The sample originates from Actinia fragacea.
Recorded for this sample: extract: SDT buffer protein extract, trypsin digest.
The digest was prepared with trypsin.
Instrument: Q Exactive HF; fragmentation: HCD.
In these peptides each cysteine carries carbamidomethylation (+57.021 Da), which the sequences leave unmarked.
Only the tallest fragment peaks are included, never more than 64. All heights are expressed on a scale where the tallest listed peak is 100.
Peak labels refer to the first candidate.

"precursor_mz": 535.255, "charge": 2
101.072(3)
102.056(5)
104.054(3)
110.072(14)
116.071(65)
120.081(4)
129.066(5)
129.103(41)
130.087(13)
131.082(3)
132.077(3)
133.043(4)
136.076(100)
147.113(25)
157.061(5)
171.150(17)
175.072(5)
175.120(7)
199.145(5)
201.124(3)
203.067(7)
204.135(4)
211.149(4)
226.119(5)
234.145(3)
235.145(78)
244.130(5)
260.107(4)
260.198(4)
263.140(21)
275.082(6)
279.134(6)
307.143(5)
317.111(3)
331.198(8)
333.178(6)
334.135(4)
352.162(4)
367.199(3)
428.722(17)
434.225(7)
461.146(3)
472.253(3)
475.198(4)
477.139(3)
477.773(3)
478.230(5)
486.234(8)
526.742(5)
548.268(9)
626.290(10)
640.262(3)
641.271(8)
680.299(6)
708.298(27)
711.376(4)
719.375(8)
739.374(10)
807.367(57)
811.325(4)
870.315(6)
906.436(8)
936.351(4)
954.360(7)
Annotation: E immonium at 102.06, y_1-H2O at 129.10, y_1-NH3 at 130.09, C(cam) immonium at 133.04, Y immonium at 136.08, y_1 at 147.11, int. VV-CO at 171.15, int. VV at 199.15, a_2 at 235.15, int. VC at 260.11, b_2 at 263.14, int. CN at 275.08, y_3 at 333.18, y_4 at 434.23, int. VCNT at 475.20, precursor-NH3²⁺ at 526.74, y_5 at 548.27, y_6 at 708.30, y_7 at 807.37, y_8 at 906.44
Possible peptides:
- YVVCNTGEK (0.99)
PTMs: only the fixed ones; Molecular formula: C45H72N12O16S; Cleavages seen: 7 of 8; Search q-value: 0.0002; Protein: Calmodulin-A-like (LOC116302053, A0A6P8IK73); Protein positions: 120-128; Neutral mass: 1068.495 Da; Order taken from the database: G7-E8